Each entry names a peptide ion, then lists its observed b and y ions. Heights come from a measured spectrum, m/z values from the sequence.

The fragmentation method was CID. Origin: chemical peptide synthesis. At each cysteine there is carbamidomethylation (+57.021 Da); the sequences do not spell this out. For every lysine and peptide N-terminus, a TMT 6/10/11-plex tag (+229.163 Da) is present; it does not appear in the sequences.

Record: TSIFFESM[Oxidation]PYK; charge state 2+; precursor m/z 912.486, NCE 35
331.218 ... 7% <b(1)>
376.276 ... 22% <y(1)>
418.250 ... 15% <b(2)>
531.334 ... 34% <b(3)>
539.339 ... 4% <y(2)>
636.392 ... 100% <y(3)>
678.402 ... 39% <b(4)>
783.427 ... 9% <y(4)>
825.471 ... 31% <b(5)>
870.459 ... 29% <y(5)>
954.513 ... 60% <b(6)>
999.502 ... 14% <y(6)>
1041.545 ... 34% <b(7)>
1146.570 ... 20% <y(7)>
1188.581 ... 37% <b(8)>
1293.639 ... 28% <y(8)>
1406.723 ... 5% <y(9)>
1448.697 ... 9% <b(10)>
1493.755 ... 8% <y(10)>

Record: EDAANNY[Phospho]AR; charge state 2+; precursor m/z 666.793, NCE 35
246.156 ... 2% <y(2)>
359.213 ... 12% <b(1)>
394.658 ... 1% <y(6)^2+>
474.240 ... 100% <b(2)>
487.690 ... 3% <y(8)^2+>
489.186 ... 6% <y(3)>
545.277 ... 19% <b(3)>
603.229 ... 27% <y(4)>
616.314 ... 21% <b(4)>
717.272 ... 11% <y(5)>
730.357 ... 12% <b(5)>
788.309 ... 15% <y(6)>
844.400 ... 12% <b(6)>
859.346 ... 80% <y(7)>
974.373 ... 14% <y(8)>
1087.429 ... 7% <b(7)>
1158.467 ... 19% <b(8)>

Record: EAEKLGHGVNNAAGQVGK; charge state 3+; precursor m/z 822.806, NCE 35
330.716 ... 4% <y(4)^2+>
359.213 ... 8% <b(1)>
376.276 ... 7% <y(1)>
430.250 ... 3% <b(2)>
433.297 ... 39% <y(2)>
458.779 ... 9% <b(4)^2+>
487.285 ... 2% <y(8)^2+>
515.321 ... 9% <b(5)^2+>
532.366 ... 33% <y(3)>
543.832 ... 14% <b(6)^2+>
559.292 ... 39% <b(3)>
593.841 ... 2% <y(10)^2+>
612.361 ... 45% <b(7)^2+>
622.351 ... 3% <y(11)^2+>
640.872 ... 48% <b(8)^2+>
660.424 ... 9% <y(4)>
690.881 ... 46% <y(12)^2+>
717.446 ... 63% <y(5)>
719.392 ... 5% <y(13)^2+>
747.427 ... 49% <b(10)^2+>
775.934 ... 5% <y(14)^2+>
788.483 ... 51% <y(6)>
804.449 ... 100% <b(11)^2+>
839.967 ... 67% <b(12)^2+>
859.520 ... 20% <y(7)>
875.486 ... 73% <b(13)^2+>
903.997 ... 16% <b(14)^2+>
916.550 ... 6% <b(4)>
954.563 ... 18% <y(15)^2+>
968.026 ... 54% <b(15)^2+>
973.563 ... 13% <y(8)>
1017.560 ... 38% <b(16)^2+>
1019.084 ... 13% <y(16)^2+>
1029.635 ... 12% <b(5)>
1046.071 ... 12% <b(17)^2+>
1054.602 ... 17% <y(17)^2+>
1086.656 ... 13% <b(6)>
1087.606 ... 32% <y(9)>
1186.674 ... 4% <y(10)>
1223.715 ... 7% <b(7)>
1243.696 ... 17% <y(11)>
1280.736 ... 2% <b(8)>
1379.805 ... 3% <b(9)>
1380.755 ... 3% <y(12)>
1437.776 ... 2% <y(13)>
1493.848 ... 1% <b(10)>

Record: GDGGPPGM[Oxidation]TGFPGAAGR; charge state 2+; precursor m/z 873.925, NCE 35
287.192 ... 4% <b(1)>
303.178 ... 3% <y(3)>
374.215 ... 4% <y(4)>
402.219 ... 100% <b(2)>
431.236 ... 5% <y(5)>
459.240 ... 14% <b(3)>
490.735 ... 2% <y(10)^2+>
516.262 ... 34% <b(4)>
528.289 ... 43% <y(6)>
567.772 ... 1% <y(12)^2+>
613.314 ... 8% <b(5)>
616.298 ... 5% <y(13)^2+>
644.809 ... 4% <y(14)^2+>
675.357 ... 6% <y(7)>
710.367 ... 3% <b(6)>
732.379 ... 18% <y(8)>
767.389 ... 6% <b(7)>
833.426 ... 59% <y(9)>
914.424 ... 8% <b(8)>
980.462 ... 2% <y(10)>
1015.472 ... 4% <b(9)>
1037.483 ... 3% <y(11)>
1072.493 ... 5% <b(10)>
1134.536 ... 4% <y(12)>
1219.562 ... 26% <b(11)>
1231.589 ... 8% <y(13)>
1288.610 ... 4% <y(14)>
1345.632 ... 43% <y(15)>
1373.636 ... 1% <b(13)>
1444.673 ... 2% <b(14)>
1572.731 ... 4% <b(16)>